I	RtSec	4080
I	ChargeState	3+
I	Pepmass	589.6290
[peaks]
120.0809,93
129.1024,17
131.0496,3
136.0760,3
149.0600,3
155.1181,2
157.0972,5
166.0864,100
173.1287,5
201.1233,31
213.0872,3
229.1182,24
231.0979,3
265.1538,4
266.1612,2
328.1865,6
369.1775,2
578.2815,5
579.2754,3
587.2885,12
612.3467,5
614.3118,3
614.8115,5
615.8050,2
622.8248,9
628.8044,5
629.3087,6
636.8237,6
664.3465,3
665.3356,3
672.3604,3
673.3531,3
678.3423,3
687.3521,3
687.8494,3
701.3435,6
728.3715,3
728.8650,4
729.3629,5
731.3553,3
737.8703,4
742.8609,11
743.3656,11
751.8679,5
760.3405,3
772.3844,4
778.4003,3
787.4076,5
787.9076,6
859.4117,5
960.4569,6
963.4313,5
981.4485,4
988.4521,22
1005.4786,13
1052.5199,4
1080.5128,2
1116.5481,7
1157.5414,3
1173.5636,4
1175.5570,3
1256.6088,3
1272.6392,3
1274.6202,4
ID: DLVQRC[Carbamidomethyl]SEKGVETVF (near certain)
Modifications: carbamidomethylation on C6
Elemental formula: C75H123N21O26S
Monoisotopic mass: 1765.8669 Da
Precursor error: -1.0 ppm
Explained intensity: 72%
Bond coverage: 12 of 14
From protein: U5 small nuclear ribonucleoprotein 200 kDa helicase (LOC113505650, A0A7E5WTU0)
Residues: 1976-1990
Protein's organism: Trichoplusia ni
Assignments: 166.0864 y1; 120.0809 immonium F; 201.1233 a2; 229.1182 b2; 988.4521 b8; 129.1024 internal GV-CO; 587.2885 b10²⁺; 742.8609 b13-H2O²⁺; 743.3656 b13-H2O²⁺+i; 1116.5481 b9; 636.8237 b11²⁺; 960.4569 a8; 701.3435 b12²⁺; 328.1865 b3; 751.8679 b13²⁺; 612.3467 b5; 157.0972 internal GV; 859.4117 b7; 1173.5636 b10; 772.3844 b6; 265.1538 y2; 213.0872 internal ET-H2O; 231.0979 internal ET; 1272.6392 b11

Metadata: Sampled organism(s): Trichoplusia ni. Sample conditions: strain: High Five cells; material: purified recombinant human UBR4/KCMF1/CALM1 complex with copurified insect proteins; extract: HisTrap affinity and size-exclusion purification. The enzyme used for digestion was Asp-N. The spectra come from Orbitrap Exploris 480, and fragmentation was by HCD.